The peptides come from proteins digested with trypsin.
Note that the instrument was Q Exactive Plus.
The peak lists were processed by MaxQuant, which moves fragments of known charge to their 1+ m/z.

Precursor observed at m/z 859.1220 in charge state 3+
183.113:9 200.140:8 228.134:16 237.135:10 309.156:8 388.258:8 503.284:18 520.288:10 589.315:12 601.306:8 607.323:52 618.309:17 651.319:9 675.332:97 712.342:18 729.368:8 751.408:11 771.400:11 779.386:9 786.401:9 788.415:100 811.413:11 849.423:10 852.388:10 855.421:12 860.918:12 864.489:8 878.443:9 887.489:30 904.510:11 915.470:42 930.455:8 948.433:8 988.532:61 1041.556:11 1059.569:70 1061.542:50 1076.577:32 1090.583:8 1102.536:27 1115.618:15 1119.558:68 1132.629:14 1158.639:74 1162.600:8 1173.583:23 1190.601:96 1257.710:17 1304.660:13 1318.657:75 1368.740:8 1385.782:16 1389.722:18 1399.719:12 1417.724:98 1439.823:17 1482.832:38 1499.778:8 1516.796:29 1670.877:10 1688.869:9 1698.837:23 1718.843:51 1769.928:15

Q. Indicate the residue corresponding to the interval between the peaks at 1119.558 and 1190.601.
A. Peak-to-peak difference 71.043; matches alanine (A), residue mass 71.037.

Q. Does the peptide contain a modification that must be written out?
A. Modifications to report: none.

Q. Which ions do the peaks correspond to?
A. 388.258 [y3], 503.284 [y4], 618.309 [y5], 675.332 [y6], 788.415 [y7], 887.489 [y8], 988.532 [y9], 1059.569 [y10], 1158.639 [y11], 1257.710 [y12], 520.288 [b4], 607.323 [b5], 915.470 [b8], 1119.558 [b10], 1190.601 [b11], 1318.657 [b12], 1417.724 [b13], 1516.796 [b14], 1688.869 [b16], 1041.556 [y10-H2O], 1368.740 [y13-NH3], 589.315 [b5-H2O], 1102.536 [b10-NH3], 1173.583 [b11-NH3], 651.319 [b12-NH3++], 1399.719 [b13-H2O], 1499.778 [b14-NH3], 1670.877 [b16-H2O], 1769.928 [b17-H2O], 1162.600 [a11], 1389.722 [a13], 200.140 [internal-QV-CO], 228.134 [internal-QV], 309.156 [internal-PPN]

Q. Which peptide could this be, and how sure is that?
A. RIYSSPPNFGAQVVATVLGDDQLK
Confidence in the match: secure

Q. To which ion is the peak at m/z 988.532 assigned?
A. m/z 988.532 = y9; the last 9 residues (TVLGDDQLK), charge 1+.